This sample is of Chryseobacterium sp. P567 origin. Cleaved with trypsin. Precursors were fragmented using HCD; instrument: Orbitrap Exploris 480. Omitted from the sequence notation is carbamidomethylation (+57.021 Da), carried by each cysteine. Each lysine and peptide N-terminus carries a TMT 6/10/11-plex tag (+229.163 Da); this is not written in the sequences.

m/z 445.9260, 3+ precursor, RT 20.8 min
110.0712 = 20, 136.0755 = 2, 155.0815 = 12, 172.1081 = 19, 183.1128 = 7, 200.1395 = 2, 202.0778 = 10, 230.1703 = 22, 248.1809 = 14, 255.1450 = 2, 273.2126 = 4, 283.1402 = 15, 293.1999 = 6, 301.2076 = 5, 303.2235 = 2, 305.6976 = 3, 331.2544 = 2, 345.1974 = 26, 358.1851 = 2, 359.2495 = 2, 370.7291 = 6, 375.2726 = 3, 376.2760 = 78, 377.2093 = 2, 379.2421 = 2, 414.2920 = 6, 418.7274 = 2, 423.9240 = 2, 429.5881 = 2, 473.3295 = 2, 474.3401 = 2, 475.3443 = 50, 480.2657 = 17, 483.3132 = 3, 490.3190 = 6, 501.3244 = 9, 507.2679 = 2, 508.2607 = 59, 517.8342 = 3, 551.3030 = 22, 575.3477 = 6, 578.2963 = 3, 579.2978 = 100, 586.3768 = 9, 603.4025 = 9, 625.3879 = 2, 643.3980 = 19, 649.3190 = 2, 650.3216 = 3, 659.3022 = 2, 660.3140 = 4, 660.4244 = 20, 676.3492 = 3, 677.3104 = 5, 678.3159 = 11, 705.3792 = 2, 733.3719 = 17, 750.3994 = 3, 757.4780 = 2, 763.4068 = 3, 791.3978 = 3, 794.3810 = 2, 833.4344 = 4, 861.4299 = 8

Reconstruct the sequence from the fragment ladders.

At charge 3+, a precursor m/z of 445.9260 gives a neutral mass of 1334.756 Da.

The y-ion series, read from the C-terminus, with a start of 19.018 (water plus a proton):
y1 376.2760: +357.2582 = K(+229.16)
y2 475.3443: +99.0683 = V
y3 603.4025: +128.0582 = Q
y4 660.4244: +57.0219 = G
y5 757.4780: +97.0536 = P
Step from the last y ion to MH+: 578.29 = a stretch that the mass alone does not identify

b series, N-terminal residue first, counted from a proton (1.007):
b1 345.1974: +344.1901 = D with the terminal +229.16
b2 508.2607: +163.0633 = Y
b3 579.2978: +71.0371 = A
b4 676.3492: +97.0514 = P
b5 733.3719: +57.0227 = G
b6 861.4299: +128.0580 = Q
Between the last b ion and the whole peptide (MH+ - H2O): 456.32 = a gap that fits K(+229.16) + V (order open)

Peptide match DYAPGQVK; calc. mass 1334.760 Da.

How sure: 0.99
Annotated peaks: 579.2978 b3 | 376.2760 y1 | 508.2607 b2 | 475.3443 y2 | 345.1974 b1 | 230.1703 tag ion | 551.3030 a3 | 660.4244 y4 | 643.3980 y4-NH3 | 733.3719 b5 | 480.2657 a2 | 283.1402 int PGQ | 155.0815 int PG | 603.4025 y3 | 586.3768 y3-NH3 | 861.4299 b6 | 370.7291 y5-NH3++ | 833.4344 a6 | 676.3492 b4 | 379.2421 y5++ | 136.0755 imm. Y | 705.3792 a5 | 757.4780 y5 | 359.2495 y1-NH3